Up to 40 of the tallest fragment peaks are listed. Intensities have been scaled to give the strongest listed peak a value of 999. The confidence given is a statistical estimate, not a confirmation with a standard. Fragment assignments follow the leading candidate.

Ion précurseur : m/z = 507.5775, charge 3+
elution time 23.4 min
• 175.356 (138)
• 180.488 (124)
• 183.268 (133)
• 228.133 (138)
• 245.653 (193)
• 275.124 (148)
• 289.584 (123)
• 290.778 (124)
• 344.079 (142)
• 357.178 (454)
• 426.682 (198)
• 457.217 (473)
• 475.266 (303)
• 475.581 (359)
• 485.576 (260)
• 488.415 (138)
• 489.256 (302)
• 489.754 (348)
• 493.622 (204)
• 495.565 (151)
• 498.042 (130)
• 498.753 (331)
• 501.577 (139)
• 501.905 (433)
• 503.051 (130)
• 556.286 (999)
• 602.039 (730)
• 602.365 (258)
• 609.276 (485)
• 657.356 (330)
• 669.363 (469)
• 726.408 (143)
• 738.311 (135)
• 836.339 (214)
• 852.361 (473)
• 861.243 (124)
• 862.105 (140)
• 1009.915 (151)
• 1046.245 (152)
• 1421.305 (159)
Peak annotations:
* 609.276 = y(5)
* 738.311 = y(6)
* 852.361 = y(7)
* 426.682 = y(7)++
* 457.217 = b(4)
* 556.286 = b(5)
* 669.363 = b(6)
* 275.124 = y(2)-H2O
* 501.577 = p-H2O+++
* 501.905 = p-NH3+++
* 357.178 = internal INE
Suggested sequence: RDGQVINETSQHH (0.90)
PTMs: none
Calculated monoisotopic mass: 1519.7128 Da
Precursor error: -1.4 ppm
Share of listed intensity explained: 42%
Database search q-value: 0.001
Protein: Vimentin (VIM, P08670)
Protein positions: 450-462
Organism: Homo sapiens
Measured neutral mass: 1519.711 Da
Stretches of unproven order: R1-Q4, T9-H13

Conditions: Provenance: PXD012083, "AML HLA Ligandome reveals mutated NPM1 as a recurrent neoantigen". Biological source: Homo sapiens. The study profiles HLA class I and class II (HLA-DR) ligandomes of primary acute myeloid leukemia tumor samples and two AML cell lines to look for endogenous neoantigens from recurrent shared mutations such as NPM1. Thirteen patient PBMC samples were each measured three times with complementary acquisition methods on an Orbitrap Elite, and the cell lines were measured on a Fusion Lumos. The sample: material: peripheral blood mononuclear cells; clinical group: acute myeloid leukemia; extract: HLA-bound peptides (immunoprecipitation). Protease: none. Ion dissociation was performed by CID.